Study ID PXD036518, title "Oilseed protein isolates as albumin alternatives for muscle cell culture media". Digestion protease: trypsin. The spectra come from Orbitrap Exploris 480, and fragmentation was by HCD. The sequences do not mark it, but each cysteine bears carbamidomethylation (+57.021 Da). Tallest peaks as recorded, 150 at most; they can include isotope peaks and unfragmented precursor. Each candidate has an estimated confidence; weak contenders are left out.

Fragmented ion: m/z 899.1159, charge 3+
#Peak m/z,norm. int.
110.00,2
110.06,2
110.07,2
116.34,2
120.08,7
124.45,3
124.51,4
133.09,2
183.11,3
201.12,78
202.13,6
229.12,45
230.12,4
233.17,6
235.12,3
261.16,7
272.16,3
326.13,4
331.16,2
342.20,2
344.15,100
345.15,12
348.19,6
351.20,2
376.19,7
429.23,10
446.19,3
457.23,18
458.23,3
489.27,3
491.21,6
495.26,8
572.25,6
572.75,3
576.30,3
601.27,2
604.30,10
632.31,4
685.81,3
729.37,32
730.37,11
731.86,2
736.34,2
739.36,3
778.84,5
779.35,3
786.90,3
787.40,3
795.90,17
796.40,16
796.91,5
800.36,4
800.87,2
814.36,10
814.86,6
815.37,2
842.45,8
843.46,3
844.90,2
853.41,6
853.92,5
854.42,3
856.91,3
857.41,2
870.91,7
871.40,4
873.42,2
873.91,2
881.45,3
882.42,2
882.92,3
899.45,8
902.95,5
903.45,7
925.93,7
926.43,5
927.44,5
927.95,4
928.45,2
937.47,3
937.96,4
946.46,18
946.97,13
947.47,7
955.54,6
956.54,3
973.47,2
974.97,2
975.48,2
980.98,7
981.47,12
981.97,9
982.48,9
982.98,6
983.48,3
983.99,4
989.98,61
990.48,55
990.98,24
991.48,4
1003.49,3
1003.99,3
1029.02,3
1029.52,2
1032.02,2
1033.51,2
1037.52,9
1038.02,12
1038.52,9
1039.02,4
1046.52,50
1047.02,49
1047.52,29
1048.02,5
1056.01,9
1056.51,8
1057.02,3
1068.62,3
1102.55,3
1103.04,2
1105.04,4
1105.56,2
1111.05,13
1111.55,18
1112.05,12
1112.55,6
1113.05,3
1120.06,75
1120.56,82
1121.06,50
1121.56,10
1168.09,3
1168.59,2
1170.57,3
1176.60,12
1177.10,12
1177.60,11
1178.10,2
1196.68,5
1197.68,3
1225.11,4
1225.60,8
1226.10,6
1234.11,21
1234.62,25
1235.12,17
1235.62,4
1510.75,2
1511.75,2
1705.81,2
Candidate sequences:
- DLDIFLSSVDINEGALLLPHFNSK, carrying a potassium ion in place of a proton (+37.956 Da) at an undetermined site 0.90
Neutral mass: 2694.326 Da
Assigned peaks: 110.07 (imm H) | 120.08 (imm F) | 201.12 (a2) | 202.13 (a2 isotope) | 229.12 (b2) | 230.12 (b2 isotope) | 233.17 (int(IF-CO)) | 235.12 (int(PH)) | 261.16 (int(IF)) | 326.13 (b3-H2O) | 331.16 (y3-NH3) | 342.20 (int(LDI)) | 344.15 (b3) | 345.15 (b3 isotope) | 348.19 (y3) | 376.19 (int(DIF)) | 429.23 (a4) | 457.23 (b4) | 458.23 (b4 isotope) | 489.27 (int(LDIF)) | 495.26 (y4) | 576.30 (a5) | 604.30 (b5) | 632.31 (y5) | 729.37 (y6) | 730.37 (y6 isotope) | 739.36 (y13 2+) | 786.90 (y14-H2O 2+) | 787.40 (y14-H2O 2+ isotope) | 795.90 (y14 2+) | 796.40 (y14 2+ isotope) | 796.91 (y14 2+ 2nd isotope) | 842.45 (y7) | 843.46 (y7 isotope) | 844.90 (y15-NH3 2+) | 853.41 (y15 2+) | 853.92 (y15 2+ isotope) | 854.42 (y15 2+ 2nd isotope) | 902.95 (y16 2+) | 903.45 (y16 2+ isotope) | 937.47 (y17-H2O 2+) | 946.46 (y17 2+) | 946.97 (y17 2+ isotope) | 947.47 (y17 2+ 2nd isotope) | 955.54 (y8) | 956.54 (y8 isotope) | 980.98 (y18-H2O 2+) | 981.47 (y18-NH3 2+) | 981.97 (y18-NH3 2+ isotope) | 982.48 (y18-NH3 2+ 2nd isotope) | 982.98 (y18-NH3 2+ 3rd isotope) | 989.98 (y18 2+) | 990.48 (y18 2+ isotope) | 990.98 (y18 2+ 2nd isotope) | 991.48 (y18 2+ 3rd isotope) | 1037.52 (y19-H2O 2+) | 1038.02 (y19-NH3 2+) | 1038.52 (y19-NH3 2+ isotope) | 1039.02 (y19-NH3 2+ 2nd isotope) | 1046.52 (y19 2+) | 1047.02 (y19 2+ isotope) | 1047.52 (y19 2+ 2nd isotope) | 1048.02 (y19 2+ 3rd isotope) | 1068.62 (y9) | 1111.05 (y20-H2O 2+) | 1111.55 (y20-H2O 2+ isotope) | 1112.05 (y20-H2O 2+ 2nd isotope) | 1112.55 (y20-H2O 2+ 3rd isotope) | 1120.06 (y20 2+) | 1120.56 (y20 2+ isotope) | 1121.06 (y20 2+ 2nd isotope) | 1121.56 (y20 2+ 3rd isotope) | 1168.09 (y21-NH3 2+) | 1168.59 (y21-NH3 2+ isotope) | 1176.60 (y21 2+) | 1177.10 (y21 2+ isotope) | 1177.60 (y21 2+ 2nd isotope) | 1178.10 (y21 2+ 3rd isotope) | 1196.68 (y11) | 1197.68 (y11 isotope) | 1225.11 (y22-H2O 2+) | 1225.60 (y22-NH3 2+) | 1226.10 (y22-NH3 2+ isotope) | 1234.11 (y22 2+) | 1234.62 (y22 2+ isotope) | 1235.12 (y22 2+ 2nd isotope) | 1235.62 (y22 2+ 3rd isotope) | 1705.81 (y15)